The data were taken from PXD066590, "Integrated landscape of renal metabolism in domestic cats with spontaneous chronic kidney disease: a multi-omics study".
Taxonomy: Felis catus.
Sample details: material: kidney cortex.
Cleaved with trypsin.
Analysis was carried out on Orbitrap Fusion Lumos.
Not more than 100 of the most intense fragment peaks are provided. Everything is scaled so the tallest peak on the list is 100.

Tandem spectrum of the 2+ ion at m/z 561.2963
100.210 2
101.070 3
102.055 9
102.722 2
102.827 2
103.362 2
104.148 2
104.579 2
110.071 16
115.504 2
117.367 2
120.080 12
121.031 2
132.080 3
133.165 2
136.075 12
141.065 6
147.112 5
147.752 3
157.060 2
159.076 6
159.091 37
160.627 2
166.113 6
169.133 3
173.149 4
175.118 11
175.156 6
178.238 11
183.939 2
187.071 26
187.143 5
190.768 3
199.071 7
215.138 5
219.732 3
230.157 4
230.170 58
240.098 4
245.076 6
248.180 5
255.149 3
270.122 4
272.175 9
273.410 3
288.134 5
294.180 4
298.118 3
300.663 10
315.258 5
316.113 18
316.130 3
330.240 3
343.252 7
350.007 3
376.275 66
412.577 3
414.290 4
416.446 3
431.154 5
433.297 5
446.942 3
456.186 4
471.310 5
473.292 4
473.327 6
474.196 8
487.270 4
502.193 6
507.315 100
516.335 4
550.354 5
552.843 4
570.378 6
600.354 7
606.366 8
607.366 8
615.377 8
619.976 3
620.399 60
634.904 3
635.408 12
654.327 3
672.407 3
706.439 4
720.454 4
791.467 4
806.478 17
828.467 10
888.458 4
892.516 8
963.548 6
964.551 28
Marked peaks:
E immonium	102.06
a2	159.08
W immonium	159.09
b2	187.07
tag ion	230.17
internal DE	245.08
internal EW-CO	288.13
internal EW-H2O	298.12
b3	316.11
internal EW	316.13
y1	376.28
internal DEW	431.15
a4	474.20
b4	502.19
y2	507.32
y3	620.40
y4	806.48
Possible peptides:
1. ADEWLMK(+229.16)	0.95
Modified residues: a TMT 6/10/11-plex tag on K7; Formula: C48[13C]4H81N10[15N]O14S; Calculated mass: 1120.5790 Da; Mass error: -0.8 ppm; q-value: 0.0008